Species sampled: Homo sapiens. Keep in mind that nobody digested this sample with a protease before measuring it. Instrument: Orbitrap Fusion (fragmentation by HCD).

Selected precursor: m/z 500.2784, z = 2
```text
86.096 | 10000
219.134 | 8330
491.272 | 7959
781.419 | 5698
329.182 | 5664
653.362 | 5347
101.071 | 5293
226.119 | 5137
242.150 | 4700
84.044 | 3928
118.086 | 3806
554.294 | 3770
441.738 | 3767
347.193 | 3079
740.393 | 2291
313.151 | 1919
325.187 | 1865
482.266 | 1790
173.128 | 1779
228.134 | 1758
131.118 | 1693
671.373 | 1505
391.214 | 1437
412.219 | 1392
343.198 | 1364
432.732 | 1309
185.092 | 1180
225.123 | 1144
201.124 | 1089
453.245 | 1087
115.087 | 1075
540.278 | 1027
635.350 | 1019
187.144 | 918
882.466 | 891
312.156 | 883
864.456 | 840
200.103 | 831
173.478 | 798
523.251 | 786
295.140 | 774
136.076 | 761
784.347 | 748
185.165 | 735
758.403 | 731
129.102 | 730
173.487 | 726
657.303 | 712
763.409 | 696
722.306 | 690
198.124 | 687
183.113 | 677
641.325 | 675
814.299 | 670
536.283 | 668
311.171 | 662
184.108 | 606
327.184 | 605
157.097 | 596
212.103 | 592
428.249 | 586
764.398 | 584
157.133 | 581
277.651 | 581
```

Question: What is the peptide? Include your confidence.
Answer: IQSPQVQTV (0.95)

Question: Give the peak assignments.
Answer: Q-NH3 immonium (84.044) | L/I immonium (86.096) | Q immonium (101.071) | y1 (118.086) | SP-CO internal (157.097) | SP internal (185.092) | PQ-CO internal (198.124) | y2-H2O (201.124) | y2 (219.134) | b2-NH3 (225.123) | PQ internal (226.119) | QV internal (228.134) | b2 (242.150) | QSP-H2O internal (295.140) | b3-H2O (311.171) | b3-NH3 (312.156) | QSP internal (313.151) | PQV internal (325.187) | b3 (329.182) | y3 (347.193) | SPQV internal (412.219) | y4-H2O (428.249) | PQVQ internal (453.245) | prec-H2O++ (491.272) | b5-H2O (536.283) | b5 (554.294) | b6-H2O (635.350) | b6 (653.362) | y6 (671.373) | y7-H2O (740.393) | y7 (758.403) | b7-H2O (763.409) | b7-NH3 (764.398) | b7 (781.419) | b8-H2O (864.456) | b8 (882.466)